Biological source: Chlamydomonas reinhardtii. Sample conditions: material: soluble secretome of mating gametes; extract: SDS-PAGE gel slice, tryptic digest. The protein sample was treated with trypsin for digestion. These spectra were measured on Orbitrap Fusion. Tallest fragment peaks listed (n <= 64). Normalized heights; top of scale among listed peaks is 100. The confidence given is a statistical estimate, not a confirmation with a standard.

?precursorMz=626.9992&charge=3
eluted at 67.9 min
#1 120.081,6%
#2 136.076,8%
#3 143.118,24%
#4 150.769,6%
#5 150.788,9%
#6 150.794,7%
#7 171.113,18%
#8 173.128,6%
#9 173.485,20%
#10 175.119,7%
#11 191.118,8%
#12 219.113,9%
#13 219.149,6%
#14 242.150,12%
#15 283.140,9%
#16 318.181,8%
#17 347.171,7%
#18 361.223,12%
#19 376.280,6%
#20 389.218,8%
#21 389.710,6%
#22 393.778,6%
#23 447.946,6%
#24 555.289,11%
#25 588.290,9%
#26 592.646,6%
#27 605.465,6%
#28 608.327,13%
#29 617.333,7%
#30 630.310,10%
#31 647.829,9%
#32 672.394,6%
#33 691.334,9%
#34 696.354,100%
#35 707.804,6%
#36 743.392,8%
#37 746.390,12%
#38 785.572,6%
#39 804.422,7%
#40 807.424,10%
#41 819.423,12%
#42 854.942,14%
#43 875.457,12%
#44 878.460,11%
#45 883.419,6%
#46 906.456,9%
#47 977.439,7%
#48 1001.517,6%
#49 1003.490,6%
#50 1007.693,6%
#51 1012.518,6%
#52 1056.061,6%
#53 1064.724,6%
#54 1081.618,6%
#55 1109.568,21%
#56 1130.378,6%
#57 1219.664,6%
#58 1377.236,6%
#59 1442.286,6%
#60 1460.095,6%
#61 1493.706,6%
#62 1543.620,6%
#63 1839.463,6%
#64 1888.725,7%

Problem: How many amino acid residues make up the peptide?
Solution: 19 residues in total.

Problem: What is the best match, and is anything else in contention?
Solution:
1. AVAFVPGQPHAISAATGER [99%]

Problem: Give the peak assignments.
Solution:
120.081 → imm. F
143.118 → a2
171.113 → b2
175.119 → y1
191.118 → internal-AF-28
219.113 → internal-AF
242.150 → b3
283.140 → internal-PGQ
318.181 → internal-VAF
361.223 → a4
389.218 → b4
555.289 → y11^2
588.290 → internal-PGQPHA
647.829 → y13^2
691.334 → y7
696.354 → y14^2
804.422 → y8
819.423 → y16^2
854.942 → y17^2
875.457 → y9
1012.518 → y10
1109.568 → y11